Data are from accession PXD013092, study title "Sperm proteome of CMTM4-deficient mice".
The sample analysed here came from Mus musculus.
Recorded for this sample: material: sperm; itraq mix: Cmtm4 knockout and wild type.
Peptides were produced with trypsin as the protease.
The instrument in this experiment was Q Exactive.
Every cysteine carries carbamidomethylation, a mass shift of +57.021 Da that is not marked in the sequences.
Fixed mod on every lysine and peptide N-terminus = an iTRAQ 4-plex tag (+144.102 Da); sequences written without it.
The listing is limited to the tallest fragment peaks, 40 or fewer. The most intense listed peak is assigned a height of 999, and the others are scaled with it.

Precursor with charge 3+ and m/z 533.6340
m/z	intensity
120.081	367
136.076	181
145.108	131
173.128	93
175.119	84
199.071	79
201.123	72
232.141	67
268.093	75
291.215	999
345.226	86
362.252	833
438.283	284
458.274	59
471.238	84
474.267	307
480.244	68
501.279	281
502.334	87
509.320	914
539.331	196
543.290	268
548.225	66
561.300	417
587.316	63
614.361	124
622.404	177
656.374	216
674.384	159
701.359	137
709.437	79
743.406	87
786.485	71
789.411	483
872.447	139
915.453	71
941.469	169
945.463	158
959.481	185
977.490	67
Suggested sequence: SLESLDTSLFAK (99%)
PTMs: only the fixed ones | Formula: C66[13C]6H119N15[15N]2O23 | Monoisotopic mass: 1597.8807 Da | Error: -0.3 ppm | Protein match: Splicing factor 3A subunit 3 (Sf3a3, Q9D554) | Location: 292-303 | Species: Mus musculus
Peaks accounted for: 291.215 -> y1 | 509.320 -> y3 | 362.252 -> y2 | 789.411 -> b6 | 561.300 -> b4 | 120.081 -> imm(F) | 474.267 -> b3 | 543.290 -> b4-H2O | 656.374 -> b5-H2O | 959.481 -> b8-H2O | 622.404 -> y4 | 674.384 -> b5 | 872.447 -> b7-H2O | 145.108 -> cleaved tag | 173.128 -> internal SL-CO | 345.226 -> b2 | 709.437 -> y5 | 201.123 -> internal SL | 232.141 -> b1 | 977.490 -> b8